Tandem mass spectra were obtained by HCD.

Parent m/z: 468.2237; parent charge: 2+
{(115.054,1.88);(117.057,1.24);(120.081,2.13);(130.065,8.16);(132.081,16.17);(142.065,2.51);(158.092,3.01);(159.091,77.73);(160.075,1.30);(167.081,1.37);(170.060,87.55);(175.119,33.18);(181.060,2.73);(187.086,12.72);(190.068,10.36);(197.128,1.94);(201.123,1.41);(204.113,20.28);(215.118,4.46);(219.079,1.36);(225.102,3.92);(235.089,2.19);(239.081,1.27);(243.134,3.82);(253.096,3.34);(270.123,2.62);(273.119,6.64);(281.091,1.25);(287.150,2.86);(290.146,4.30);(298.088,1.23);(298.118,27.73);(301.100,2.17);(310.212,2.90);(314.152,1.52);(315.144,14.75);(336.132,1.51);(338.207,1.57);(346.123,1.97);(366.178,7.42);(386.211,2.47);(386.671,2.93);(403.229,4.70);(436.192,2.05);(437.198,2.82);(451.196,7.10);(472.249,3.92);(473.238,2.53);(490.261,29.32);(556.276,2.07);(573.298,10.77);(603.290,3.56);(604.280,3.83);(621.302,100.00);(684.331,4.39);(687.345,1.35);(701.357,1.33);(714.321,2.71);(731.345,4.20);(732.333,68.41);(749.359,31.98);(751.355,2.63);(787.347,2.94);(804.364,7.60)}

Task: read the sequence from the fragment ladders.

With a charge of 2+, the precursor at m/z 468.2237 amounts to 934.433 Da as a neutral molecule.

Reading the y ions from the C-terminus, with water plus a proton (19.018) as the start:
y1 175.119: +156.101 = R
y2 290.146: +115.027 = D
y3 403.229: +113.083 = L/I
y4 490.261: +87.032 = S
y5 621.302: +131.041 = M
y6 749.359: +128.057 = Q
Gap between the last y ion and the whole peptide (MH+): 186.08 = W

Result: WQMSLDR, 934.433 Da (calculated). Caveat: nothing in these steps tells L from I.

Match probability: 99%
What each peak is: [(158.092, "y1-17"), (159.091, "W immonium"), (175.119, "y1"), (201.123, "int(SL)"), (219.079, "int(MS)"), (273.119, "y2-17"), (287.150, "a2"), (290.146, "y2"), (298.118, "b2-17"), (315.144, "b2"), (366.178, "y6-18^2+"), (403.229, "y3"), (472.249, "y4-18"), (473.238, "y4-17"), (490.261, "y4"), (603.290, "y5-18"), (604.280, "y5-17"), (621.302, "y5"), (731.345, "y6-18"), (732.333, "y6-17"), (749.359, "y6")]